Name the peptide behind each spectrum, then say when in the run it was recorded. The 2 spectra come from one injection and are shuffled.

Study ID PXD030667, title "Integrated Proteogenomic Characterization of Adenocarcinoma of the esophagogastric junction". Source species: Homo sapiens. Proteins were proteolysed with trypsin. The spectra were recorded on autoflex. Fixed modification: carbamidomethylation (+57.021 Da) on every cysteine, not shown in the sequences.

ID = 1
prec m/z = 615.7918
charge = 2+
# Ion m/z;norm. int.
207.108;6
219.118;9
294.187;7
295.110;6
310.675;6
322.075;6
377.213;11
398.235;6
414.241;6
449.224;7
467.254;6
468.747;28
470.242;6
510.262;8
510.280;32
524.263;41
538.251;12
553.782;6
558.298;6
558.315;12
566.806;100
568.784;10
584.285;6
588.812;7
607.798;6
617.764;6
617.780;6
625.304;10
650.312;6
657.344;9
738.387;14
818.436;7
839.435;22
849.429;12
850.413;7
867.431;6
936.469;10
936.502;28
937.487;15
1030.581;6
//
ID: LT(+79.97)PTLDPTHR
Confidence in the match: 0.99
Identified fragments:
468.747: y(8)++
510.262: y(9)-H3PO4++
510.280: y(4)
566.806: parent-H3PO4++
625.304: y(5)
738.387: y(6)
839.435: y(7)
tR = 30.9 min

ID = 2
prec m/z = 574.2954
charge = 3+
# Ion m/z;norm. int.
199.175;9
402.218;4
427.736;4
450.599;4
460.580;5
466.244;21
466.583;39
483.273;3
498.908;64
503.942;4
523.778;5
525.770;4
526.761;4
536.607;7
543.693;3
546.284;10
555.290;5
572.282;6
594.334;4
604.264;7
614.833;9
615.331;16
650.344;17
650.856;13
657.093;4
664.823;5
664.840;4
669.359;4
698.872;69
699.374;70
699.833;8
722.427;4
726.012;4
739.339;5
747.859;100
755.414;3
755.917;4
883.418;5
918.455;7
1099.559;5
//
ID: ILPALS(+79.97)KDKEEEIR
Confidence in the match: 0.99
Identified fragments:
199.175: a(2)
402.218: b(7)++
498.908: y(12)+++
523.778: b(9)++
546.284: y(4)
614.833: y(10)-H3PO4++
650.344: y(11)-H3PO4++
698.872: y(12)-H3PO4++
699.374: y(12)-H3PO4++ M+1
739.339: y(12)-NH3++
747.859: y(12)++
755.414: y(13)-H3PO4++
755.917: y(13)-H3PO4++ M+1
918.455: b(8)
tR = 33.0 min